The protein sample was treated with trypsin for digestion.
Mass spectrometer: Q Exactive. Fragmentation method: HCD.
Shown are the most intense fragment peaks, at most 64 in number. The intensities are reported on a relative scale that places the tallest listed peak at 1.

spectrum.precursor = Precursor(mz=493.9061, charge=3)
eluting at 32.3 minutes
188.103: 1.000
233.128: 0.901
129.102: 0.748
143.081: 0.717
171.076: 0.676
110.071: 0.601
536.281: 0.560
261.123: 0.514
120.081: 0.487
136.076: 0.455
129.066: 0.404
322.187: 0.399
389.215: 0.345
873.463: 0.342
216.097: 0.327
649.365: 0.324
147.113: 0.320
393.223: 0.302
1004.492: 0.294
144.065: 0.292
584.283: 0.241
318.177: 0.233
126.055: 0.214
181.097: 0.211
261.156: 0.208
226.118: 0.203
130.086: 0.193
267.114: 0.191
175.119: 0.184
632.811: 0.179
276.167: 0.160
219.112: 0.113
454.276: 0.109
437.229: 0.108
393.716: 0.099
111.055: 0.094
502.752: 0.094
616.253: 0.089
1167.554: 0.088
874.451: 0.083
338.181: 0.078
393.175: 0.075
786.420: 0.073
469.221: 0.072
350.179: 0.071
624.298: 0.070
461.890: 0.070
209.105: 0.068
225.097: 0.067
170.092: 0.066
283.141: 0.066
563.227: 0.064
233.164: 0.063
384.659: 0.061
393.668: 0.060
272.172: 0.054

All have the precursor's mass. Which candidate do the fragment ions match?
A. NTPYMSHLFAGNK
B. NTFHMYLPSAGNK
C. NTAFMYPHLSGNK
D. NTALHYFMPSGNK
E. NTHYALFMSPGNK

A.

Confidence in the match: very high, 99%
Explained peaks:
mz,ion
110.071,immonium H
120.081,immonium F
129.066,AG internal
129.102,y1-H2O
130.086,y1-NH3
136.076,immonium Y
147.113,y1
188.103,a2
216.097,b2
219.112,FA internal
225.097,SH internal
233.128,PY-CO internal
261.123,PY internal
261.156,y2
318.177,y3
338.181,SHL internal
389.215,y4
393.716,y7^2+
437.229,y8^2+
469.221,MSHL internal
502.752,y9^2+
536.281,y5
584.283,y10^2+
616.253,PYMSH internal
624.298,y11-NH3^2+
632.811,y11^2+
649.365,y6
786.420,y7
873.463,y8
1004.492,y9
1167.554,y10